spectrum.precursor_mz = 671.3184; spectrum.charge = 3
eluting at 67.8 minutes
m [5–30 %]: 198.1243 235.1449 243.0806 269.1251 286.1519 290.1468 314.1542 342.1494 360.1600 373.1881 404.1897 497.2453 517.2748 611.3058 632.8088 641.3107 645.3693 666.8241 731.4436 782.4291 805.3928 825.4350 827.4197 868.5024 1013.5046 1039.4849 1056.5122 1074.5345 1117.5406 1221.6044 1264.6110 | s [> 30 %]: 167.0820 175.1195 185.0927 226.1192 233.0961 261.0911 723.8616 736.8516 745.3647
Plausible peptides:
1. EMVYPQFYEHK[+43.0058]LNDR (speculative, 30%)
2. something else (fair, 70%)
Labelled peaks:
  175.1195 y1
  233.0961 a2
  243.0806 b2-H2O
  261.0911 b2
  290.1468 y2
  342.1494 b3-H2O
  360.1600 b3
  373.1881 int(PQF)
  404.1897 y3
  517.2748 y4
  632.8088 y9²⁺
  736.8516 y11-NH3²⁺
  745.3647 y11²⁺
  825.4350 y6
  1117.5406 y8
  1264.6110 y9

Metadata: Sample from Methanococcus maripaludis. Digestion was done with trypsin. These are HCD spectra acquired on Q Exactive.